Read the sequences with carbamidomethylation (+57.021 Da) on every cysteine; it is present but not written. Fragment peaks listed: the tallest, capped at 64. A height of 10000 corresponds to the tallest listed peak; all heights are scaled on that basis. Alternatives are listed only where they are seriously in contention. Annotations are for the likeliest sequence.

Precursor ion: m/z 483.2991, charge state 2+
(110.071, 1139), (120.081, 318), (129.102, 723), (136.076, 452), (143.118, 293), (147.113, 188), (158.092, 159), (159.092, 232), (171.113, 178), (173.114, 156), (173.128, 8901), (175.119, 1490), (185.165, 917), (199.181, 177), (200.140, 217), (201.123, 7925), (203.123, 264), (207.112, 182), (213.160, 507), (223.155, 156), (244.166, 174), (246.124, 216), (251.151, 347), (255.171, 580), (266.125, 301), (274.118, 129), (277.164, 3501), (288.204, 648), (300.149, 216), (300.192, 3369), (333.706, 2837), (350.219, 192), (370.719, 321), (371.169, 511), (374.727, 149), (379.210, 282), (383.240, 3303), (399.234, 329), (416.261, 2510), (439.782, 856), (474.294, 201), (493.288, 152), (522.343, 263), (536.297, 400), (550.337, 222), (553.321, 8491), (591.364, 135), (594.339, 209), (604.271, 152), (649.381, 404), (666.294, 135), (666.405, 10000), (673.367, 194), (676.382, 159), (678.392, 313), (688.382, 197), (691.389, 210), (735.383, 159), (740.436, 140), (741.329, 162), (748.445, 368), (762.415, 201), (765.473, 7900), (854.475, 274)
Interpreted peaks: {"y5": 666.405, "a2": 173.128, "y4": 553.321, "b2": 201.123, "y6": 765.473, "y4^2": 277.164, "b3": 300.192, "y6^2": 383.240, "y5^2": 333.706, "y3": 416.261, "y1": 175.119, "H immonium": 110.071, "int LV-CO": 185.165, "y7^2": 439.782, "y2": 288.204, "int LV": 213.160, "y5-NH3": 649.381, "y4-NH3": 536.297, "y6-NH3": 748.445, "int LH": 251.151, "y3-NH3": 399.234, "b6": 678.392, "int HQ": 266.125, "int LHQ": 379.210, "a5": 522.343, "b5": 550.337, "parent-H2O^2": 474.294, "int VLH": 350.219, "y1-NH3": 158.092, "int LH-CO": 223.155, "y6-NH3^2": 374.727}
Putative IDs:
#1 SLVLHQLR: secure, 99%
Modified residues: none | Chemical formula: C43H76N14O11 | Mass error: +1.9 ppm | Explained intensity: 90% | Cleavages seen: 7 of 7 | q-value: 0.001 | Species: Mus musculus | Observed mass: 964.584 Da | Residues the ladder does not order: none

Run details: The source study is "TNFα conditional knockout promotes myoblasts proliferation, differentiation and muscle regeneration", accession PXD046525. Origin (species): Mus musculus. Sample conditions: material: primary myoblasts; genotype: floxed control (Tnf flox); time: 2 days differentiation; extract: nuclear protein fraction. Protease: trypsin. Precursors were fragmented using HCD; instrument: Orbitrap Exploris 480.